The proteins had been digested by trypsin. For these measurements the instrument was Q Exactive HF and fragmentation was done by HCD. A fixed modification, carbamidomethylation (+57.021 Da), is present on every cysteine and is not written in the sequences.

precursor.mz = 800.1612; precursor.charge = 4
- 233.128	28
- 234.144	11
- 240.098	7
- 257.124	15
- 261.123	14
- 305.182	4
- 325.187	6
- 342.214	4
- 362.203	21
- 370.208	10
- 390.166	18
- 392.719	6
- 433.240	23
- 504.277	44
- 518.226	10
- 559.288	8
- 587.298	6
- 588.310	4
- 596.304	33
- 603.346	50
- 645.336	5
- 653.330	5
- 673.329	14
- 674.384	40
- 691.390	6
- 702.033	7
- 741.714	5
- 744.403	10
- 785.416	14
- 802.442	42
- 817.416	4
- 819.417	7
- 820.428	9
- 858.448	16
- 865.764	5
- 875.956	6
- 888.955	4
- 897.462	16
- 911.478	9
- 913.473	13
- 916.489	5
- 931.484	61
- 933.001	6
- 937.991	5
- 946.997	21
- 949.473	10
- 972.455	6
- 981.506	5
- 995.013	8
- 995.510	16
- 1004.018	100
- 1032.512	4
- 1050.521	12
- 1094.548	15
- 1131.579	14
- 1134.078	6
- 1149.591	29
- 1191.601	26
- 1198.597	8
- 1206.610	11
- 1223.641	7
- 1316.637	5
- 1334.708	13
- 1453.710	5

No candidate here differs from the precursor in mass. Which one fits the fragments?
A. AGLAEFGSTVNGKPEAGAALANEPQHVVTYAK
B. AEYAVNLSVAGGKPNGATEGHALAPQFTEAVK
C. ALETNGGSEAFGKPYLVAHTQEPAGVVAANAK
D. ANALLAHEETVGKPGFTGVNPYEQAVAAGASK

D fits best.

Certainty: 99%
Fragment matches:
mz,ion
234.144,y2
305.182,y3
362.203,y4
433.240,y5
504.277,y6
603.346,y7
674.384,y8
802.442,y9
931.484,y10
1094.548,y11
1191.601,y12
596.304,y12++
653.330,y13++
257.124,b3
370.208,b4
691.390,b7
820.428,b8
949.473,b9
1050.521,b10
1149.591,b11
1206.610,b12
1334.708,b13
897.462,b18++
946.997,b19++
1004.018,b20++
702.033,b21+++
1134.078,b22++
1198.597,b23++
865.764,b25+++
785.416,y9-NH3
392.719,y9-H2O++
913.473,y10-H2O
587.298,y12-H2O++
240.098,b3-NH3
1032.512,b10-H2O
1131.579,b11-H2O
888.955,b18-NH3++
937.991,b19-H2O++
995.013,b20-H2O++
995.510,b20-NH3++
342.214,a4
233.128,int PY-CO
261.123,int PY
390.166,int PYE
518.226,int PYEQ
559.288,int PGFTGV